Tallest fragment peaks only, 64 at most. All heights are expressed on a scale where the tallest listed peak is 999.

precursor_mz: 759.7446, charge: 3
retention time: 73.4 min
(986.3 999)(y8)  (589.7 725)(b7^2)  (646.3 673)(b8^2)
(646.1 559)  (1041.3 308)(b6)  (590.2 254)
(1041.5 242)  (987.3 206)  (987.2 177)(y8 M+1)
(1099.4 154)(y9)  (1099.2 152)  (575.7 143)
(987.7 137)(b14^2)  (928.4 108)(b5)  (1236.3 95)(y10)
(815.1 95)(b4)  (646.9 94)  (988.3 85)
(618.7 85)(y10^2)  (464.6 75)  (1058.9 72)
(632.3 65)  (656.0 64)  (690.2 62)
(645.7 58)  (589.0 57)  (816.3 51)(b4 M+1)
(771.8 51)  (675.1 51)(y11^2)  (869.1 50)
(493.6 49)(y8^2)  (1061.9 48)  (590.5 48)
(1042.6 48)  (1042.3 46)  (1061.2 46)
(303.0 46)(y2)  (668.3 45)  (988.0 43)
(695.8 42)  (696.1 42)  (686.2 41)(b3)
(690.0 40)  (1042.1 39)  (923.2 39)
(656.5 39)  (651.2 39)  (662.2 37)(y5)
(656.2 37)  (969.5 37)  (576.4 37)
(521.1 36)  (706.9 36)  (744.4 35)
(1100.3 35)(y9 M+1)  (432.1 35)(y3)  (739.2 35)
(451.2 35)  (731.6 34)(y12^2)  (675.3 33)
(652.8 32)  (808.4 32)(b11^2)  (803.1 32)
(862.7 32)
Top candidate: [+304.2071]-AFYEILHLPNLTEEQR
Assignment confidence: 99%
Modified residues: a TMTpro tag on the N-terminus; Theoretical neutral mass: 2276.2126 Da; Share of listed intensity explained: 55%; Backbone bonds with an ion: 9 of 15; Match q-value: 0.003; Organism: Staphylococcus aureus; Termini: one end was not made by the enzyme

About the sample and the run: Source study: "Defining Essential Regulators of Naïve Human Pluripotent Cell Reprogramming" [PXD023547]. organism=Homo sapiens. Sample conditions: material: pluripotent stem cell chromatin; extract: anti-PCGF3+5 chromatin immunoprecipitation (RIME). Protease for the digest: trypsin. Instrument and fragmentation method: Orbitrap Fusion Lumos, CID. Expect fragment mass errors of up to 0.5 m/z.